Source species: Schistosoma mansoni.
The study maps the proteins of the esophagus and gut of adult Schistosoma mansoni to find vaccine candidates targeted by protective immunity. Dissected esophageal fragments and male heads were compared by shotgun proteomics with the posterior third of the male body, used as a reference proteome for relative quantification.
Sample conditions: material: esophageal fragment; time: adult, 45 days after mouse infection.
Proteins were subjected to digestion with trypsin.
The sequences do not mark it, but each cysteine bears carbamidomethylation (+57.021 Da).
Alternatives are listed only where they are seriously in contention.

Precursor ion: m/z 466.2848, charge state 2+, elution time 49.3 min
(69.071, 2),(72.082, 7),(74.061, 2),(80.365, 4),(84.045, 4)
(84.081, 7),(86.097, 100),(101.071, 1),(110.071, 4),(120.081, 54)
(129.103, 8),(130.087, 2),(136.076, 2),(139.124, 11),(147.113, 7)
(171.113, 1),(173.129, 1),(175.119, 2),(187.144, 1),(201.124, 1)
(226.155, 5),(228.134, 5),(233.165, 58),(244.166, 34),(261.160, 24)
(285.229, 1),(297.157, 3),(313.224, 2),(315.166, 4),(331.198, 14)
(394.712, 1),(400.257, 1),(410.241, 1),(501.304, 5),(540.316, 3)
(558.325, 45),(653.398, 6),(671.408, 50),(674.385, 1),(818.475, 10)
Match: LFIGGLSPK - 99%
Monoisotopic mass: 930.5539 Da
Precursor error: +1.3 ppm
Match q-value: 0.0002
From protein: Putative heterogeneous nuclear ribonucleoprotein (A0A3Q0KF16)
Position in protein: 16-24
Neutral mass: 930.555 Da
Interpreted peaks: y1 147.113; y2 244.166; y3 331.198; y5 501.304; y6 558.325; y7 671.408; y8 818.475; b2 261.160; y1-H2O 129.103; y1-NH3 130.087; y2-H2O 226.155; y6-H2O 540.316; y7-H2O 653.398; a2 233.165; internal-IG 171.113; internal-LS-CO 173.129; internal-LS 201.124; internal-IGG 228.134; internal-GGLS 315.166; imm K-NH3 84.081; imm L/I 86.097; imm F 120.081